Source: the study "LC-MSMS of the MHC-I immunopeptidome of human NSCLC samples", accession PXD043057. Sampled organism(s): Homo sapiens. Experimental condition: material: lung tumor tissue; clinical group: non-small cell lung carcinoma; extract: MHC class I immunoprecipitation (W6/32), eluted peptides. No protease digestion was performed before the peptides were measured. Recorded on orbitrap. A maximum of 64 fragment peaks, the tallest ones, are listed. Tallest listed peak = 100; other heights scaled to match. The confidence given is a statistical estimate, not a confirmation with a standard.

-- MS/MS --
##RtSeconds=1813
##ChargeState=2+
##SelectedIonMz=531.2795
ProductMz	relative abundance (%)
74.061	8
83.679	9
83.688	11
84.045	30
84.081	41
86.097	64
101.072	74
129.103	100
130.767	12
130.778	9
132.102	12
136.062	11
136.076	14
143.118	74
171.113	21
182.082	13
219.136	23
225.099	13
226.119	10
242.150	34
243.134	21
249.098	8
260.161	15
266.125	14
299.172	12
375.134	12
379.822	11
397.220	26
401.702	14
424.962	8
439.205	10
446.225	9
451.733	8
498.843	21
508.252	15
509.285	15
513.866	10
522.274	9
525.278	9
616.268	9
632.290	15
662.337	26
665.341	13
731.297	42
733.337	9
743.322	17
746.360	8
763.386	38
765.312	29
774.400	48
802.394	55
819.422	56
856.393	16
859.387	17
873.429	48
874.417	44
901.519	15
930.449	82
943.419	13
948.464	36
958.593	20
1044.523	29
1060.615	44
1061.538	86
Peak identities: 74.06 immonium T | 84.05 immonium Q-NH3 | 86.10 immonium L/I | 101.07 immonium Q | 132.10 y1 | 143.12 a2 | 171.11 b2 | 242.15 y2-H2O | 243.13 y2-NH3 | 260.16 y2 | 299.17 b3 | 397.22 y3 | 401.70 b7^2+ | 446.23 y7^2+ | 508.25 y4-NH3 | 522.27 precursor-H2O^2+ | 525.28 y4 | 662.34 y5 | 665.34 b6 | 746.36 y6-NH3 | 763.39 y6 | 774.40 a7 | 802.39 b7 | 873.43 y7-H2O | 874.42 y7-NH3 | 930.45 b8
Proposed sequence: GLQTHQHQL (confident, 99%)
Chemical formula: C45H72N16O14; Calculated monoisotopic mass: 1060.5414 Da; Share of listed intensity explained: 49%; Backbone bonds with an ion: 7 of 8; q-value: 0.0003; Observed mass: 1060.544 Da; Order taken from the database: G1-L2